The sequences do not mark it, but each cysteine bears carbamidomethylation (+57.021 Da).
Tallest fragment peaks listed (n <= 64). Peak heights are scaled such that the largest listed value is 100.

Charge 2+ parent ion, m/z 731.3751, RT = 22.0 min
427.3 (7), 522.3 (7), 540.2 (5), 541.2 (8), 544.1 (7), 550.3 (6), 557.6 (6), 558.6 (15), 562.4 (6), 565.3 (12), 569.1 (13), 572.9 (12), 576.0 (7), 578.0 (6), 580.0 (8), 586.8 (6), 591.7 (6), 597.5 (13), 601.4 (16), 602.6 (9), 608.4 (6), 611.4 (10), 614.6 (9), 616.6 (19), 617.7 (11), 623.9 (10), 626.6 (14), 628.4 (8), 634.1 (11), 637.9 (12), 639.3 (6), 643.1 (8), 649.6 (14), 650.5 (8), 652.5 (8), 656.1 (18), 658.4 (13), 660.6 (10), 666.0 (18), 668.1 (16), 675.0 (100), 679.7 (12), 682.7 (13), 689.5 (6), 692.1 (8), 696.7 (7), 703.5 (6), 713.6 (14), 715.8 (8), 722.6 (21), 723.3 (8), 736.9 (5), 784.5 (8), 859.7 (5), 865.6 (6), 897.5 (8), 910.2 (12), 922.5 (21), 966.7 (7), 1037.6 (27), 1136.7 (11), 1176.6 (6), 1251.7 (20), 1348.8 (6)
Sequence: IPDVDGSGRPPHSK [confident]
Modifications: none; Chemical formula: C62H100N20O21; Monoisotopic mass: 1460.7372 Da; Precursor mass error: -1.1 ppm; Backbone bonds with an ion: 8 of 13; Neutral mass: 1460.736 Da; Residues the ladder does not order: S7-R9, P10-S13
Fragment matches:
427.3 7 ?
522.3 7 b5-H2O
540.2 5 b5
541.2 8 ?
544.1 7 ?
550.3 6 ?
557.6 6 ?
558.6 15 ?
562.4 6 ?
565.3 12 y5
569.1 13 y11++
572.9 12 ?
576.0 7 ?
578.0 6 ?
580.0 8 ?
586.8 6 ?
591.7 6 ?
597.5 13 ?
601.4 16 ?
602.6 9 ?
608.4 6 ?
611.4 10 ?
614.6 9 ?
616.6 19 ?
617.7 11 ?
623.9 10 ?
626.6 14 y12++
628.4 8 ?
634.1 11 ?
637.9 12 ?
639.3 6 ?
643.1 8 ?
649.6 14 ?
650.5 8 ?
652.5 8 ?
656.1 18 ?
658.4 13 b13++
660.6 10 ?
666.0 18 y13-H2O++
668.1 16 ?
675.0 100 y13++
679.7 12 ?
682.7 13 ?
689.5 6 ?
692.1 8 ?
696.7 7 ?
703.5 6 y6-H2O
713.6 14 ?
715.8 8 ?
722.6 21 p-H2O++
723.3 8 ?
736.9 5 ?
784.5 8 ?
859.7 5 ?
865.6 6 y8
897.5 8 b9
910.2 12 ?
922.5 21 y9
966.7 7 ?
1037.6 27 y10
1136.7 11 y11
1176.6 6 ?
1251.7 20 y12
1348.8 6 y13

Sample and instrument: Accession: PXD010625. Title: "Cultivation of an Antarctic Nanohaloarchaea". Peptides were generated by digestion with trypsin. Spectrometer: Orbitrap Fusion Lumos. Expect fragment mass errors of up to 0.5 m/z.